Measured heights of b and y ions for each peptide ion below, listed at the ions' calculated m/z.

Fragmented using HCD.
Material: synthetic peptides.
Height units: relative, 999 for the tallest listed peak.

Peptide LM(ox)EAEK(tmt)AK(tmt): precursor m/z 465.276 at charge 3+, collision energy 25
[
261.13 ... 110 b2
376.28 ... 50 y1
390.17 ... 50 b3
402.79 ... 120 y3^2
447.31 ... 90 y2
461.21 ... 20 b4
467.31 ... 180 y4^2
474.26 ... 20 b6^2
502.83 ... 290 y5^2
509.78 ... 10 b7^2
567.35 ... 999 y6^2
640.87 ... 130 y7^2
]

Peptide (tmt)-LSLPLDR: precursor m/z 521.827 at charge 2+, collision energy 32
[
175.12 ... 999 y1
290.15 ... 30 y2
343.25 ... 190 b1
430.29 ... 160 b2
500.28 ... 120 y4
543.37 ... 579 b3
613.37 ... 50 y5
640.42 ... 30 b4
700.40 ... 270 y6
753.51 ... 180 b5
868.53 ... 759 b6
]

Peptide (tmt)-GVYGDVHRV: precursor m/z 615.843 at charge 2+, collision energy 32
[
274.19 ... 70 y2
287.19 ... 60 b1
386.26 ... 140 b2
411.25 ... 160 y3
479.25 ... 70 b7^2
510.31 ... 899 y4
557.30 ... 410 b8^2
606.34 ... 30 b4
682.36 ... 40 y6
721.37 ... 999 b5
820.44 ... 140 b6
845.43 ... 110 y7
944.49 ... 50 y8
957.50 ... 70 b7
]

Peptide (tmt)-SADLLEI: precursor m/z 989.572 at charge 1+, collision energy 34
[
317.20 ... 110 b1
388.24 ... 100 b2
503.27 ... 999 b3
616.35 ... 519 b4
729.43 ... 370 b5
858.48 ... 340 b6
]

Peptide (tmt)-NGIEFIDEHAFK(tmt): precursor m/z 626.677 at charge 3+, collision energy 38
[
344.21 ... 130 b1
366.22 ... 400 y4^2
376.28 ... 609 y1
401.23 ... 190 b2
430.75 ... 50 y5^2
488.26 ... 30 y6^2
514.32 ... 270 b3
523.34 ... 999 y2
594.38 ... 999 y3
642.82 ... 60 b9^2
643.36 ... 639 b4
678.34 ... 20 b10^2
731.44 ... 120 y4
790.43 ... 330 b5
860.48 ... 30 y5
903.51 ... 70 b6
975.51 ... 60 y6
1018.54 ... 270 b7
1088.59 ... 10 y7
1147.58 ... 170 b8
]

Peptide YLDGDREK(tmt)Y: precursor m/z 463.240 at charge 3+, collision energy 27
[
182.08 ... 20 y1
277.15 ... 40 b2
412.75 ... 40 y4^2
498.77 ... 270 y6^2
539.34 ... 10 y2
556.28 ... 999 y7^2
603.82 ... 10 b8^2
612.82 ... 390 y8^2
668.38 ... 10 y3
]

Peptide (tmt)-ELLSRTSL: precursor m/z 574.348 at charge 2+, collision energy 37
[
132.10 ... 210 y1
219.13 ... 490 y2
320.18 ... 80 y3
359.21 ... 739 b1
414.76 ... 659 b5^2
465.28 ... 150 b6^2
472.30 ... 649 b2
476.28 ... 50 y4
508.80 ... 689 b7^2
563.31 ... 200 y5
585.38 ... 999 b3
672.41 ... 440 b4
676.40 ... 370 y6
789.48 ... 589 y7
]

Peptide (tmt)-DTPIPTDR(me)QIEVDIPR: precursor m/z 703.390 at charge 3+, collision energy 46
[
175.12 ... 819 y1
193.13 ... 10 y3^2
272.17 ... 519 y2
345.20 ... 659 b1
385.26 ... 999 y3
446.24 ... 789 b2
500.28 ... 110 y4
543.30 ... 80 b3
570.32 ... 100 b8^2
599.35 ... 100 y5
634.35 ... 20 b9^2
656.38 ... 380 b4
690.89 ... 20 b10^2
726.89 ... 10 y12^2
728.39 ... 100 y6
755.41 ... 210 b11^2
841.48 ... 90 y7
862.46 ... 80 b13^2
969.54 ... 90 y8
]

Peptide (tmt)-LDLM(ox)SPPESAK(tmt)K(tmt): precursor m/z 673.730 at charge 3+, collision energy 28
[
343.25 ... 166 b1
446.31 ... 666 y4^2
458.28 ... 500 b2
607.88 ... 999 y7^2
651.40 ... 500 y8^2
781.45 ... 333 y10^2
805.43 ... 166 b5
]

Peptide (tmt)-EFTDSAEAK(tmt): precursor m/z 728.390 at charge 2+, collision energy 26
[
359.21 ... 290 b1
376.28 ... 170 y1
447.31 ... 370 y2
506.28 ... 190 b2
576.36 ... 60 y3
607.33 ... 50 b3
647.39 ... 70 y4
722.36 ... 999 b4
734.42 ... 859 y5
809.39 ... 50 b5
880.42 ... 70 b6
950.50 ... 150 y7
1009.47 ... 380 b7
1080.50 ... 210 b8
1097.57 ... 220 y8
]

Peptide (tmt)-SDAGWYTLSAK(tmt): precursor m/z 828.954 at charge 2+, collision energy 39
[
317.20 ... 190 b1
376.28 ... 559 y1
432.23 ... 999 b2
447.31 ... 330 y2
503.27 ... 280 b3
534.34 ... 519 y3
560.29 ... 480 b4
647.43 ... 280 y4
746.37 ... 509 b5
748.48 ... 370 y5
909.43 ... 390 b6
911.54 ... 270 y6
1010.48 ... 250 b7
1097.62 ... 60 y7
1123.56 ... 100 b8
1154.64 ... 90 y8
1210.59 ... 90 b9
1225.68 ... 130 y9
1281.63 ... 40 b10
]